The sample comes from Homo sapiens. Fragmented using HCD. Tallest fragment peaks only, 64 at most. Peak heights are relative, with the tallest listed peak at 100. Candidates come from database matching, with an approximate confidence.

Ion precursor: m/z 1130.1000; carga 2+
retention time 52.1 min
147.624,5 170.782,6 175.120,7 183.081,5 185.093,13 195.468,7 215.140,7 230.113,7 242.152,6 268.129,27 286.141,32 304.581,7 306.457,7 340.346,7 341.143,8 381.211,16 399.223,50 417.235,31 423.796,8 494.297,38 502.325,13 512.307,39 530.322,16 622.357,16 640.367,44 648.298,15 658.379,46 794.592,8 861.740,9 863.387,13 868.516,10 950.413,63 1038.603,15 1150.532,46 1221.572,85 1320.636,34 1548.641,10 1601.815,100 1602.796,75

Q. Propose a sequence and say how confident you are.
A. TTTLLQPIAVASLSTNTEQDR, 99%

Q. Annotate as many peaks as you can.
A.
175.12: y1+
185.09: b2-H2O+
215.14: internal TL
242.15: internal LQ
286.14: b3-H2O+
399.22: b4-H2O+
417.24: b4+
502.33: a5+
512.31: b5-H2O+
530.32: b5+
640.37: b6-H2O+
648.30: y5+
658.38: b6+
863.39: y7+
868.52: b8+
950.41: y8+
1038.60: b10+
1150.53: y10+
1221.57: y11+
1320.64: y12+
1601.82: y15+

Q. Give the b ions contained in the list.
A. b4, b5, b6, b8 and b10.

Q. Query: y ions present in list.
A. y1, y5, y7, y8, y10, y11, y12 and y15.